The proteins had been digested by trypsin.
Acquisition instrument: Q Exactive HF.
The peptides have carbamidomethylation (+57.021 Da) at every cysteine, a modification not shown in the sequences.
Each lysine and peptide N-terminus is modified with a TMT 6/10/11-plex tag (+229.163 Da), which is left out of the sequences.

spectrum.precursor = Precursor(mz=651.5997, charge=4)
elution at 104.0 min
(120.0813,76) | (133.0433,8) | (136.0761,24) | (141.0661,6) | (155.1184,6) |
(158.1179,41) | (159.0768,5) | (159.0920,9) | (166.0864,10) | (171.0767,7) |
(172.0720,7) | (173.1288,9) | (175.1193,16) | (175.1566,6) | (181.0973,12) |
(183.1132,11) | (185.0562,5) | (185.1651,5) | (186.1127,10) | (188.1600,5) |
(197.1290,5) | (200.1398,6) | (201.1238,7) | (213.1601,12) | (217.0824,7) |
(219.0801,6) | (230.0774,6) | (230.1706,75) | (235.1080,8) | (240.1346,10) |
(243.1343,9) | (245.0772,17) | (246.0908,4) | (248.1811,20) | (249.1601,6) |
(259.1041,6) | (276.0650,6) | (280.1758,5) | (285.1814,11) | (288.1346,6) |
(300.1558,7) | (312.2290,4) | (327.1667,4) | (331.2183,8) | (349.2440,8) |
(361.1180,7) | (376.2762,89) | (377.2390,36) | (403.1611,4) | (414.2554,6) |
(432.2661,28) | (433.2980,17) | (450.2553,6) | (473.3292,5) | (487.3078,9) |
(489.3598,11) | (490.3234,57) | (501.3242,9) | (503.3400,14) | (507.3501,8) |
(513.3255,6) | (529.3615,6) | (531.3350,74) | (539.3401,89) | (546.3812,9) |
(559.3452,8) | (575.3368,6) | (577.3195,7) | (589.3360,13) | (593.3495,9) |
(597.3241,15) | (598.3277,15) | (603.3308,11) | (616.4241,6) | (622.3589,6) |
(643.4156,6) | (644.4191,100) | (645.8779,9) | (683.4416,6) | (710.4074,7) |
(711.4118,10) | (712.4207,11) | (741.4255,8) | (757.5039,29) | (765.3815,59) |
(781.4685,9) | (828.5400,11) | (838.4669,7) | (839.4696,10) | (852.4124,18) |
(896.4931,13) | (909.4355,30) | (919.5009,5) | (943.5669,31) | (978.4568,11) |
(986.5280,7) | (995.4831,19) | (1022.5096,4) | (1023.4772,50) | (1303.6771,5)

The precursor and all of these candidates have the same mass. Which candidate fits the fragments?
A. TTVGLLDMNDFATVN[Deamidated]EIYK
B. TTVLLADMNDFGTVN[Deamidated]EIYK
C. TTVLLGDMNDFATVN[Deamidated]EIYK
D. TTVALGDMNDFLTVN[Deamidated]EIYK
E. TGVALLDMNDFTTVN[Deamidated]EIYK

TTVLLADMNDFGTVN[Deamidated]EIYK, candidate B.

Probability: 0.98
Matched peaks:
b4: 644.4191
y1: 376.2762
y2: 539.3401
immonium F: 120.0813
whole tag: 230.1706
b3: 531.3350
y11++: 765.3815
b7: 943.5669
b5: 757.5039
b2: 432.2661
immonium Y: 136.0761
N[Deamidated]E internal: 245.0772
a3: 503.3400
y5: 896.4931
VL internal: 213.1601
b6: 828.5400
TV-H2O internal: 183.1132
y4: 781.4685
TV-CO internal: 173.1288
EI internal: 243.1343
b1: 331.2183
DMN internal: 361.1180
y8++: 577.3195
LAD internal: 300.1558
TV internal: 201.1238
N[Deamidated]E-CO internal: 217.0824
b2-H2O: 414.2554
b3-H2O: 513.3255
GT-H2O internal: 141.0661
a4: 616.4241
ND internal: 230.0774
VL-CO internal: 185.1651
GT internal: 159.0768
b10: 1303.6771
MN internal: 246.0908